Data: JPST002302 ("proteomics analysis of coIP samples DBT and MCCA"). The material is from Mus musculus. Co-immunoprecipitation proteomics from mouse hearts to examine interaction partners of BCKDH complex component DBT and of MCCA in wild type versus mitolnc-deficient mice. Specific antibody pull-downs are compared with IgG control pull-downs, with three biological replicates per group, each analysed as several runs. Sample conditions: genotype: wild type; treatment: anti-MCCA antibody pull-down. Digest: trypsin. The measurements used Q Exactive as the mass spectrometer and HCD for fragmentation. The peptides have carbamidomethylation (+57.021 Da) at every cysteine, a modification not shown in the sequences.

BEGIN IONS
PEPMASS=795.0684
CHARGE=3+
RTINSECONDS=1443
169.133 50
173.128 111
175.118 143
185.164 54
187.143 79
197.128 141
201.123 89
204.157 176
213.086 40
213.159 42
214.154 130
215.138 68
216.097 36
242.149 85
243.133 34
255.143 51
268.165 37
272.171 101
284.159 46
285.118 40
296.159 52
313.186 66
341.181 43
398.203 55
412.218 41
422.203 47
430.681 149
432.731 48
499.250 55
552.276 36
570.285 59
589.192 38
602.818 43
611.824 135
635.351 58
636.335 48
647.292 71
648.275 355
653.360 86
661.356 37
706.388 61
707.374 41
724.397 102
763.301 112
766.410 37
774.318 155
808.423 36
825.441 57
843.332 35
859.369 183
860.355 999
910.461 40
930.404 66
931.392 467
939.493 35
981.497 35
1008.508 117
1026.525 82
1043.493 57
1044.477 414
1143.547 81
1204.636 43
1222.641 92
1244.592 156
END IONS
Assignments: 175.118 y1; 272.171 y2; 648.275 y5; 763.301 y6; 860.355 y7; 430.681 y7++; 931.392 y8; 1044.477 y9; 1143.547 y10; 1244.592 y11; 242.149 b2; 313.186 b3; 653.360 b7; 724.397 b8; 825.441 b9; 939.493 b11; 1026.525 b12; 255.143 y2-NH3; 843.332 y7-NH3; 296.159 b3-NH3; 635.351 b7-H2O; 636.335 b7-NH3; 706.388 b8-H2O; 707.374 b8-NH3; 808.423 b9-NH3; 1008.508 b12-H2O; 1222.641 b14-H2O; 214.154 a2; 169.133 internal PV-CO; 173.128 internal SI-CO; 185.164 internal VL-CO; 187.143 internal IT-CO; 197.128 internal PV; 201.123 internal SI; 213.086 internal PD; 213.159 internal VL; 215.138 internal IT; 216.097 internal ASG; 268.165 internal PVA; 341.181 internal SGPV; 589.192 internal PDSCQ[Deamidated]
Top candidate: QIASGPVATGGSITVLAPDSCQ[Deamidated]PR 95%
Explained intensity: 77% | Cleavages seen: 16 of 23 | Residues the ladder does not order: Q1-I2, S4-V7, S20-Q22